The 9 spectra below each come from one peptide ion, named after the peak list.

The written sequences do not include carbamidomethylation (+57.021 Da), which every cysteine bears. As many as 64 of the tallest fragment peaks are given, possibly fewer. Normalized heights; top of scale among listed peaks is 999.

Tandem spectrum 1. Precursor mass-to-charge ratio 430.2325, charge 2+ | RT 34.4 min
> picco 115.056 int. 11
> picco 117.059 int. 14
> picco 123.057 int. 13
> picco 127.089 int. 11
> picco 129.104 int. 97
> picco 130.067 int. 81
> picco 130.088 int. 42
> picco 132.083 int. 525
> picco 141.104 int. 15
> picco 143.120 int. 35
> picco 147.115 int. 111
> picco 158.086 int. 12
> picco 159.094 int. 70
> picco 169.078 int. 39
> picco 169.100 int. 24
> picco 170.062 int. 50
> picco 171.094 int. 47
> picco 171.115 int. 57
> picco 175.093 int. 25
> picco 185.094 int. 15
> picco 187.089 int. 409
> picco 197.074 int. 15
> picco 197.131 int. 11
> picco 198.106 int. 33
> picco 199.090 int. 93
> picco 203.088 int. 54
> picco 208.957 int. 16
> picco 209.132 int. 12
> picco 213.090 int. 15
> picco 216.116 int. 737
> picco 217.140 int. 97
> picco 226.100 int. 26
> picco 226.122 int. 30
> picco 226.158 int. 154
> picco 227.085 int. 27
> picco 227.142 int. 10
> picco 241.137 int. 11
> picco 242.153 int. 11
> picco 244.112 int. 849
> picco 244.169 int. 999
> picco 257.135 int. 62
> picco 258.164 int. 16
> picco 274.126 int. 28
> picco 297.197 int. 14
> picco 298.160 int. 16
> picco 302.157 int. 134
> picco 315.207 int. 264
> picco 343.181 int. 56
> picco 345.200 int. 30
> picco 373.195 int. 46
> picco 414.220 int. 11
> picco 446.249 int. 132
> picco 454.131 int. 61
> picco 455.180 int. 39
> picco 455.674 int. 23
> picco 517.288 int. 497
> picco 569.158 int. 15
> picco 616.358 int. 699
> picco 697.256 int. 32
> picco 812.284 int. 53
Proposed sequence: GWVAMAPK
Assignment confidence: firm
Other contenders: none in contention
Formula: C40H62N10O9S
Calculated mass: 858.4422 Da
Precursor error: +9.6 ppm
Matched intensity: 73%
Protein match: Adenylyl cyclase-associated protein 1 (CAP1, Q01518)
Explained peaks: 129.104 (y1-H2O) | 130.088 (y1-NH3) | 141.104 (int(AP-CO)) | 143.120 (int(VA-CO)) | 147.115 (y1) | 159.094 (immonium W) | 169.100 (int(AP)) | 171.115 (int(VA)) | 175.093 (int(AM-CO)) | 203.088 (int(AM)) | 216.116 (a2) | 226.100 (b2-H2O) | 226.158 (y2-H2O) | 227.142 (y2-NH3) | 244.112 (b2) | 244.169 (y2) | 274.126 (int(AMA)) | 297.197 (y3-H2O) | 302.157 (int(VAM)) | 315.207 (y3) | 343.181 (b3) | 373.195 (int(VAMA)) | 414.220 (b4) | 446.249 (y4) | 517.288 (y5) | 616.358 (y6)

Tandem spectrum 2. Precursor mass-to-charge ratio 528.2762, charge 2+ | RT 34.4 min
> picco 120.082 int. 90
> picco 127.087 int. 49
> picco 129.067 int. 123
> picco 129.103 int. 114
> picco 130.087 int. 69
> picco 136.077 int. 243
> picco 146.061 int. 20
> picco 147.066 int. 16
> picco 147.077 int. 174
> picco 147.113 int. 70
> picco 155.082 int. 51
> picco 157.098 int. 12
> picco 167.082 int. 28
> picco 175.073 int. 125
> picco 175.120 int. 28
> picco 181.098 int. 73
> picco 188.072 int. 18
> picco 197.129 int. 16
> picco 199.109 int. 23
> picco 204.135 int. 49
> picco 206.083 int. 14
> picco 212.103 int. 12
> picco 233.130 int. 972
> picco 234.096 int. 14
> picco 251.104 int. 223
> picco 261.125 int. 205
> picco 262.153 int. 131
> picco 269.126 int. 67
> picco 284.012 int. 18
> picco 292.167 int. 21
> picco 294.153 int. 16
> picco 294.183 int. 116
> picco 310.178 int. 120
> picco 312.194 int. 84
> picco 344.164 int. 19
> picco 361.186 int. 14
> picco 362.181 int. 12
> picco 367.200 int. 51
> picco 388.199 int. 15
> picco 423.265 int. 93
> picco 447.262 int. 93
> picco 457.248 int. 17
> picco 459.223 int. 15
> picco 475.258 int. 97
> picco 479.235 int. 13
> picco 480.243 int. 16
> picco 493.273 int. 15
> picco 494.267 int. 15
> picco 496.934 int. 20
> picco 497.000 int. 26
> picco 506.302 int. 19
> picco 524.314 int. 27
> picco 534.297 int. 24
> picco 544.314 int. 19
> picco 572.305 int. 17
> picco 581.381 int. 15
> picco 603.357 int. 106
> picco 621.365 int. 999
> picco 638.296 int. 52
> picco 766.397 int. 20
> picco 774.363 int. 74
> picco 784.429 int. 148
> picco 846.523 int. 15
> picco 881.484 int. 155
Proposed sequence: SSPYPTLYK
Assignment confidence: firm
Other contenders: none in contention
Formula: C50H74N10O15
Calculated mass: 1054.5335 Da
Precursor error: +4.1 ppm
Matched intensity: 72%
Protein match: Chorion-specific transcription factor GCMb (GCM2, O75603)
Explained peaks: 129.103 (y1-H2O) | 130.087 (y1-NH3) | 136.077 (immonium Y) | 147.077 (a2) | 147.113 (y1) | 175.073 (b2) | 181.098 (int(PT-H2O)) | 199.109 (int(PT)) | 233.130 (int(PY-CO)) | 261.125 (int(PY)) | 292.167 (y2-H2O) | 294.183 (int(PTL-H2O)) | 310.178 (y2) | 312.194 (int(PTL)) | 423.265 (y3) | 475.258 (int(YPTL)) | 506.302 (y4-H2O) | 524.314 (y4) | 603.357 (y5-H2O) | 621.365 (y5) | 784.429 (y6) | 881.484 (y7)

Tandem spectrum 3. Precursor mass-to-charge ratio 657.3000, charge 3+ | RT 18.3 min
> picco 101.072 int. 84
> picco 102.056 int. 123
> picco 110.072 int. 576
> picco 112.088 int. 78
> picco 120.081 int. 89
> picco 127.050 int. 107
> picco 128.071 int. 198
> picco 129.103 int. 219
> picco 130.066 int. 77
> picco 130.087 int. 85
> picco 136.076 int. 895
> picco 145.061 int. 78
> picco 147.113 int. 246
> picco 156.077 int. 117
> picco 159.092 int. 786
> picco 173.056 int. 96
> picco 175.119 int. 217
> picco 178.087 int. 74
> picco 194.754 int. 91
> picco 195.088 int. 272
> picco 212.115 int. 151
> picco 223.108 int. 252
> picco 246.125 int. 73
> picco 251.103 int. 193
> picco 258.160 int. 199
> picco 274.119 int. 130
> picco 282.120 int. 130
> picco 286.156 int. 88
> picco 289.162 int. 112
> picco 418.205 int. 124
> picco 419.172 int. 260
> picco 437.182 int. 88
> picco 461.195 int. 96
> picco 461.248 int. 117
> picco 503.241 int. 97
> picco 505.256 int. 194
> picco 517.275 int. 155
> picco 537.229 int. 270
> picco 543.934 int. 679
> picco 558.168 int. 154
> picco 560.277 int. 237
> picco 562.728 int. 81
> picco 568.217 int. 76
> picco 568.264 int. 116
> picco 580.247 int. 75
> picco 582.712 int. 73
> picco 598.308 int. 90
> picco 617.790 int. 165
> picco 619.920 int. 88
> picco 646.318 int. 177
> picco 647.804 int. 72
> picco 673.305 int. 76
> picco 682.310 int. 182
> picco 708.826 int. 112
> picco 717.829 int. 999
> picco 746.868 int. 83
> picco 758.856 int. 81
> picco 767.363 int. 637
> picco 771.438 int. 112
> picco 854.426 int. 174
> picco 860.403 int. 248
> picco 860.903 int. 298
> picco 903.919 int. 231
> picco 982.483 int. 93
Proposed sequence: YSWVAEDHQGAQHTANR
Assignment confidence: firm
Other contenders: none in contention
Formula: C84H120N28O28
Calculated mass: 1968.8827 Da
Precursor error: -2.3 ppm
Matched intensity: 62%
Protein match: Pregnancy zone protein (PZP, P20742)
Explained peaks: 101.072 (immonium Q) | 102.056 (immonium E) | 110.072 (immonium H) | 112.088 (immonium R-NH3) | 136.076 (immonium Y) | 159.092 (immonium W) | 175.119 (y1) | 223.108 (a2) | 246.125 (int(SW-CO)) | 251.103 (b2) | 258.160 (int(WV-CO)) | 274.119 (int(SW)) | 286.156 (int(WV)) | 289.162 (y2) | 419.172 (b3-H2O) | 437.182 (b3) | 461.248 (y4) | 560.277 (y10++) | 598.308 (y5) | 617.790 (y11++) | 673.305 (y12-H2O++) | 682.310 (y12++) | 708.826 (y13-H2O++) | 717.829 (y13++) | 758.856 (y14-NH3++) | 767.363 (y14++) | 854.426 (y8) | 860.403 (y15++) | 860.903 (y15++ M+1) | 903.919 (y16++) | 982.483 (y9)

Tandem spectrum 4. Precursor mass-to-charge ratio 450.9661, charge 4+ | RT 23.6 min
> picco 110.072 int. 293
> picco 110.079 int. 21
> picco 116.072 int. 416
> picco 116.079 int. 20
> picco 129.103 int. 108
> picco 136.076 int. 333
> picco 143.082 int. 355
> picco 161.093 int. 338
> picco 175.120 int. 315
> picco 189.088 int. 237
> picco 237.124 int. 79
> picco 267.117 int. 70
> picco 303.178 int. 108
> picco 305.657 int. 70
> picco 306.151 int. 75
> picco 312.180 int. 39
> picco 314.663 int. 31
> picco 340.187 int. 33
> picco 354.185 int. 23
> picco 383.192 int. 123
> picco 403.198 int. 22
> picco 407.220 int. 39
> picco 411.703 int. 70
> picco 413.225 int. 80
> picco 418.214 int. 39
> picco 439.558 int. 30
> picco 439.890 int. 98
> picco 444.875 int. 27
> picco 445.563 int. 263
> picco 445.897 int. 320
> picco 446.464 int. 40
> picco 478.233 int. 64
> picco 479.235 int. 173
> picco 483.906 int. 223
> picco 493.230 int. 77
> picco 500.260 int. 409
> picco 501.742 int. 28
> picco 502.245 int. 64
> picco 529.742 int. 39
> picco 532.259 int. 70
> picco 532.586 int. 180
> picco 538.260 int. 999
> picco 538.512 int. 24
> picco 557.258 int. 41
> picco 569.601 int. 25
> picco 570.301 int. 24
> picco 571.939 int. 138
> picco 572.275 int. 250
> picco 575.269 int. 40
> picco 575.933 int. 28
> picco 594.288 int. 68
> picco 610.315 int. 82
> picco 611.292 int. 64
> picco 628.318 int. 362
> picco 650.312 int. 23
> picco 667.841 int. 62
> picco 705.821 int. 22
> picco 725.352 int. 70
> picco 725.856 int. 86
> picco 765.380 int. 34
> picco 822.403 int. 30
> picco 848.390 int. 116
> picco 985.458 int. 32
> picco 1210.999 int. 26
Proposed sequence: STYDDRQLGHQSTHR
Assignment confidence: firm
Other contenders: none in contention
Formula: C73H113N27O27
Calculated mass: 1799.8299 Da
Precursor error: +3.0 ppm
Matched intensity: 67%
Protein match: BTB/POZ domain-containing adapter for CUL3-mediated RhoA degradation protein 2 (TNFAIP1, Q13829)
Explained peaks: 110.072 (immonium H) | 136.076 (immonium Y) | 161.093 (a2) | 175.120 (y1) | 189.088 (b2) | 305.657 (y5-H2O++) | 306.151 (y5-NH3++) | 312.180 (y2) | 314.663 (y5++) | 383.192 (y6++) | 407.220 (y10+++) | 411.703 (y7++) | 413.225 (y3) | 445.563 (y11+++) | 445.897 (y11+++ M+1) | 446.464 (p-H2O++++) | 483.906 (y12+++) | 500.260 (y4) | 538.260 (y13+++) | 571.939 (y14+++) | 572.275 (y14+++ M+1) | 611.292 (y5-NH3) | 628.318 (y5) | 667.841 (y11++) | 725.352 (y12++) | 725.856 (y12++ M+1) | 765.380 (y6) | 822.403 (y7)

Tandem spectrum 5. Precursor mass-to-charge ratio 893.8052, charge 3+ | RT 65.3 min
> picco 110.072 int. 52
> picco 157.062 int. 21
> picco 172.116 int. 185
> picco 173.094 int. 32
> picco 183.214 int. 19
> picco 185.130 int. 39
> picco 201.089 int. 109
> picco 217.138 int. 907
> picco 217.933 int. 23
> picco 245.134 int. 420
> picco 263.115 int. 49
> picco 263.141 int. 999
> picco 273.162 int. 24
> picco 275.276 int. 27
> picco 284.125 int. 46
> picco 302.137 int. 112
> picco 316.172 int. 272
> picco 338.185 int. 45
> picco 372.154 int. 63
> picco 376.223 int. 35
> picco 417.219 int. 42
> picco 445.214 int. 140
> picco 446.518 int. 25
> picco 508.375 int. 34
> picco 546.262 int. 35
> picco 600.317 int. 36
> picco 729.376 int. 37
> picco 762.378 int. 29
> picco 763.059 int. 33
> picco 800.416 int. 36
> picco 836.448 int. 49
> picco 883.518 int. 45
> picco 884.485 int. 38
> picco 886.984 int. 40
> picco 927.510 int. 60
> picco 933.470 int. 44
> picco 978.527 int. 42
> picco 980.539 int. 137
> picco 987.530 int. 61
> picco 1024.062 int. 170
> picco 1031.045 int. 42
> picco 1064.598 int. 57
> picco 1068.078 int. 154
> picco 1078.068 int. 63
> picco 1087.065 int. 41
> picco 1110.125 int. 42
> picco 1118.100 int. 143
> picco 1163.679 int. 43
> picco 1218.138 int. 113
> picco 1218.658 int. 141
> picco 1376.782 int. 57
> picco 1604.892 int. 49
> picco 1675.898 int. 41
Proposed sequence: MIAETSSGGVAANDVIVHITLHSLPF
Assignment confidence: firm
Other contenders: none in contention
Formula: C119H191N31O37S
Calculated mass: 2678.3738 Da
Precursor error: +7.5 ppm
Matched intensity: 74%
Protein match: Aldehyde dehydrogenase, dimeric NADP-preferring (ALDH3A1, P30838)
Explained peaks: 110.072 (immonium H) | 173.094 (int(AE-CO)) | 185.130 (int(IA)) | 201.089 (int(AE)) | 217.138 (a2) | 245.134 (b2) | 263.141 (y2) | 284.125 (int(AET-H2O)) | 302.137 (int(AET)) | 316.172 (b3) | 338.185 (int(LHS)) | 372.154 (int(AAND)) | 376.223 (y3) | 417.219 (a4) | 445.214 (b4) | 546.262 (b5) | 600.317 (y5) | 933.470 (b19++) | 980.539 (y19++) | 1024.062 (y20++) | 1064.598 (y9) | 1118.100 (y22++) | 1163.679 (y10) | 1218.138 (y24++) | 1604.892 (y14)

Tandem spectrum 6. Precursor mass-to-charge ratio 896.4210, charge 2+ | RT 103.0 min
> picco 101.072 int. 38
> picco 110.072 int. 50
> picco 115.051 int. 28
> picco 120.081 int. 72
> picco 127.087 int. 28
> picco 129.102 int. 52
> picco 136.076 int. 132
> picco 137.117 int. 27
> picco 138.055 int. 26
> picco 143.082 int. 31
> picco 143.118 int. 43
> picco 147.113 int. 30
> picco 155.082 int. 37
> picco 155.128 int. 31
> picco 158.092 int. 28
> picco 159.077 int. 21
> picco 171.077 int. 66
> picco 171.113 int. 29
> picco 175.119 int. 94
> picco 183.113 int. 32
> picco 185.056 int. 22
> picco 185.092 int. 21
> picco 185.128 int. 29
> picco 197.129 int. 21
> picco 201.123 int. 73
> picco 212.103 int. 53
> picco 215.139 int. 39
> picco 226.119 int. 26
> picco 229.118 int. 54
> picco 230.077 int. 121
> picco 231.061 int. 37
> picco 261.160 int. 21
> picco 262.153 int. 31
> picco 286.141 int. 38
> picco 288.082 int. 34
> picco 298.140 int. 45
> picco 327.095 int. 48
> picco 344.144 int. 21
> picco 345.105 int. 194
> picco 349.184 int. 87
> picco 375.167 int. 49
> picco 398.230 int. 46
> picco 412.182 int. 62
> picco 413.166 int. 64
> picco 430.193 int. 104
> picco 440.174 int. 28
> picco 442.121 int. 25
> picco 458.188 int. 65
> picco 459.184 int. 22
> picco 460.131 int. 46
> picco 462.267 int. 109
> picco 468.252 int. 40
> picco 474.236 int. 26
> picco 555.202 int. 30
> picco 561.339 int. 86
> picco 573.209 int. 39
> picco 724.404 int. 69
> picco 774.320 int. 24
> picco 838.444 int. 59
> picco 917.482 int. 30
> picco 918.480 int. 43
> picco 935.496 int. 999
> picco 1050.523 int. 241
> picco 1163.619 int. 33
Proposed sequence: [Carbamyl]-LQGGDDLDPNYVLSSR
Assignment confidence: good
Other contenders: none in contention
Formula: C75H118N22O29
Calculated mass: 1790.8435 Da
Precursor error: -9.0 ppm
Matched intensity: 67%
Protein match: Creatine kinase B-type (CKB, P12277)
Explained peaks: 101.072 (immonium Q) | 115.051 (int(GG)) | 129.102 (a1) | 136.076 (immonium Y) | 158.092 (y1-NH3) | 175.119 (y1) | 183.113 (int(LS-H2O)) | 201.123 (int(LS)) | 212.103 (int(PN)) | 229.118 (int(DL)) | 230.077 (int(GGD)) | 231.061 (int(DD)) | 262.153 (y2) | 288.082 (int(GDD)) | 344.144 (int(DDL)) | 345.105 (int(GGDD)) | 349.184 (y3) | 375.167 (int(PNY)) | 462.267 (y4) | 468.252 (y8++) | 474.236 (int(PNYV)) | 561.339 (y5) | 724.404 (y6) | 838.444 (y7) | 917.482 (y8-H2O) | 935.496 (y8) | 1050.523 (y9) | 1163.619 (y10)

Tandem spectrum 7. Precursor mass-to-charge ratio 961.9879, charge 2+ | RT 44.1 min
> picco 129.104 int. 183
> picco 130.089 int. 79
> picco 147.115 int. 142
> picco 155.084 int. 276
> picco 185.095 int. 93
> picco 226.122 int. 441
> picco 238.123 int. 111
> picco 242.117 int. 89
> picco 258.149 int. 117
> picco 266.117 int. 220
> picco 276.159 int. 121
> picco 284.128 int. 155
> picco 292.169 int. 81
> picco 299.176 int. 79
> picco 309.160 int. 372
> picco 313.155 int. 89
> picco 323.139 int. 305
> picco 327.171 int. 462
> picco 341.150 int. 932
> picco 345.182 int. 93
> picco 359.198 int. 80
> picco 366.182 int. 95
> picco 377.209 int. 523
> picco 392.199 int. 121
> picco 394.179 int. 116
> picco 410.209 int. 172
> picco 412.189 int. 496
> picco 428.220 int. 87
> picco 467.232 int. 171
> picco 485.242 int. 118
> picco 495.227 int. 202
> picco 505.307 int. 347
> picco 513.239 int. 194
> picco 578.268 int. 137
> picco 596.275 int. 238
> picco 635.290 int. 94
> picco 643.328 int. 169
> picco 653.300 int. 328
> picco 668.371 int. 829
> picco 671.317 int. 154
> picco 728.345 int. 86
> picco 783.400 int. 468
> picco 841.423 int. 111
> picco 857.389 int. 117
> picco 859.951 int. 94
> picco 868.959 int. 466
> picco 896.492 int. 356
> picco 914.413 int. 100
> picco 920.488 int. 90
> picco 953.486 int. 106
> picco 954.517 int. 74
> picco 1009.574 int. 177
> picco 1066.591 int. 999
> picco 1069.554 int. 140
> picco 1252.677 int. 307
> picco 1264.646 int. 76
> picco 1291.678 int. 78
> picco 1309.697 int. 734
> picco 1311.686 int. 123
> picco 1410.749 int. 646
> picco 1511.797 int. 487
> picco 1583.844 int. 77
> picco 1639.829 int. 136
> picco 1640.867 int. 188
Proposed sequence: [Acetyl]-GSPGATTGWGLLDYKTEK
Assignment confidence: firm
Other contenders: none in contention
Formula: C86H131N21O29
Calculated mass: 1921.9422 Da
Precursor error: +9.9 ppm
Matched intensity: 81%
Protein match: P2X purinoceptor 6 (P2RX6, O15547)
Explained peaks: 129.104 (y1-H2O) | 130.089 (y1-NH3) | 147.115 (y1) | 155.084 (int(PG)) | 185.095 (int(SP)) | 226.122 (int(PGA)) | 242.117 (int(SPG)) | 258.149 (y2-H2O) | 266.117 (b3-H2O) | 276.159 (y2) | 284.128 (b3) | 292.169 (int(YK)) | 313.155 (a4) | 323.139 (b4-H2O) | 327.171 (int(PGAT)) | 341.150 (b4) | 359.198 (y3-H2O) | 377.209 (y3) | 394.179 (b5-H2O) | 412.189 (b5) | 428.220 (int(PGATT)) | 485.242 (a6) | 495.227 (b6-H2O) | 505.307 (y4) | 513.239 (b6) | 596.275 (b7-H2O) | 653.300 (b8-H2O) | 668.371 (y5) | 783.400 (y6) | 857.389 (b9) | 859.951 (y16-H2O++) | 868.959 (y16++) | 896.492 (y7) | 914.413 (b10) | 953.486 (p-NH3++) | 1009.574 (y8) | 1066.591 (y9) | 1252.677 (y10) | 1291.678 (y11-H2O) | 1309.697 (y11) | 1410.749 (y12) | 1511.797 (y13)

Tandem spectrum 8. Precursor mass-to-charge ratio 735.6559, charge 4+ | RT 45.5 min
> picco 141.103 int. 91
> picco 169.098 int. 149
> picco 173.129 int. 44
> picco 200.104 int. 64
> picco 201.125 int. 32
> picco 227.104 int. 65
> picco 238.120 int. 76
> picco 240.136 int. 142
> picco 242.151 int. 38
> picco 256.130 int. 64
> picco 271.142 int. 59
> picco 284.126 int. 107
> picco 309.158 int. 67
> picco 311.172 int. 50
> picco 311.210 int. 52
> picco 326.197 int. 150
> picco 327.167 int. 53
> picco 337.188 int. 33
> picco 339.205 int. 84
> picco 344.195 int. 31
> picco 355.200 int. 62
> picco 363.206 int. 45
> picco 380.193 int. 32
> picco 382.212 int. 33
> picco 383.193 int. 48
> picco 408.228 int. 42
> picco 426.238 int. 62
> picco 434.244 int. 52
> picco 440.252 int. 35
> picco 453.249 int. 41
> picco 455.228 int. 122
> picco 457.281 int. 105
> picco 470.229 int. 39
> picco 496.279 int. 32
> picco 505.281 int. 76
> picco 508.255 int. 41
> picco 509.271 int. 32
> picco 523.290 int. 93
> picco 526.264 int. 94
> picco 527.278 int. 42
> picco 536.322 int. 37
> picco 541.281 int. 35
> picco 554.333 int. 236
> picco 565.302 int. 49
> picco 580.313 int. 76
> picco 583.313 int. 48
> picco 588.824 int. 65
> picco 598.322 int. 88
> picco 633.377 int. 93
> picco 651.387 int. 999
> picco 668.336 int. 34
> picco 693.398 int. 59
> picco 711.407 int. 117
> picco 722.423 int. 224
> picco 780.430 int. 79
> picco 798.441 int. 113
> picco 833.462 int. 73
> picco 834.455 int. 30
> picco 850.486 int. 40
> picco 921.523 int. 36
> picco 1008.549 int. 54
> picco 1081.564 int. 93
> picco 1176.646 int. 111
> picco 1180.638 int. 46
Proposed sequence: PAAVTSALSPEGVLSIQAAPASAQAPPPAAAK
Assignment confidence: firm
Other contenders: none in contention
Formula: C130H215N35O42
Calculated mass: 2938.5764 Da
Precursor error: +6.2 ppm
Matched intensity: 84%
Protein match: Heat shock protein beta-6 (HSPB6, O14558)
Explained peaks: 141.103 (a2) | 169.098 (b2) | 200.104 (int(QA)) | 201.125 (y2-NH3) | 227.104 (int(PE)) | 238.120 (int(PAS-H2O)) | 240.136 (b3) | 242.151 (int(IQ)) | 256.130 (int(PAS)) | 271.142 (int(QAA)) | 284.126 (int(PEG)) | 311.172 (int(AAPA)) | 311.210 (a4) | 326.197 (y7++) | 327.167 (int(APAS)) | 337.188 (int(PPAA)) | 339.205 (b4) | 363.206 (int(APPP)) | 383.193 (int(PEGV)) | 408.228 (int(PPAAA)) | 434.244 (int(PPPAA)) | 440.252 (b5) | 455.228 (int(PASAQ)) | 457.281 (y5) | 496.279 (int(PEGVL)) | 505.281 (int(PPPAAA)) | 509.271 (b6-H2O) | 526.264 (int(PASAQA)) | 554.333 (y6) | 580.313 (b7-H2O) | 583.313 (int(PEGVLS)) | 588.824 (y13++) | 598.322 (b7) | 651.387 (y7) | 693.398 (b8-H2O) | 711.407 (b8) | 722.423 (y8) | 780.430 (y17++) | 798.441 (b9) | 833.462 (y9-NH3) | 850.486 (y9) | 921.523 (y10) | 1008.549 (y11) | 1081.564 (b12) | 1176.646 (y13) | 1180.638 (b13)

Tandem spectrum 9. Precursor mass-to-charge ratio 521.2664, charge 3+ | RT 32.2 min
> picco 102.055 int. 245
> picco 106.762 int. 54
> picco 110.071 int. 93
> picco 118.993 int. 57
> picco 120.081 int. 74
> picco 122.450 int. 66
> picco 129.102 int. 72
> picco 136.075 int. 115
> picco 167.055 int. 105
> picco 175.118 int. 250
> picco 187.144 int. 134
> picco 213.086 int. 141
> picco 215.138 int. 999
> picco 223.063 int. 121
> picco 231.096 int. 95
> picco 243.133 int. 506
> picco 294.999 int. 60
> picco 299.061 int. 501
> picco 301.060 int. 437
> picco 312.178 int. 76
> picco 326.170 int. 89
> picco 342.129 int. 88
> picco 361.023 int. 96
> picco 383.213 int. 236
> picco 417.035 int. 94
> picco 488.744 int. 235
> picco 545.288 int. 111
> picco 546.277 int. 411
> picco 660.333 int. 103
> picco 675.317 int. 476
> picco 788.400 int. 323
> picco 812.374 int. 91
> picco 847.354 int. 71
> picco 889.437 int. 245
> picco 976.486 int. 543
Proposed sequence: LEETLSTLEYAHR
Assignment confidence: firm
Other contenders: none in contention
Formula: C68H108N18O24
Calculated mass: 1560.7784 Da
Precursor error: -0.6 ppm
Matched intensity: 70%
Protein match: Kinesin-like protein KIF11 (KIF11, P52732)
Explained peaks: 102.055 (immonium E) | 110.071 (immonium H) | 136.075 (immonium Y) | 175.118 (y1) | 213.086 (int(ET-H2O)) | 215.138 (a2) | 231.096 (int(ET)) | 243.133 (b2) | 312.178 (y2) | 383.213 (y3) | 488.744 (y8++) | 545.288 (y9++) | 546.277 (y4) | 660.333 (y11++) | 675.317 (y5) | 788.400 (y6) | 889.437 (y7) | 976.486 (y8)

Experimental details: Derived from Homo sapiens. Fragmentation = HCD.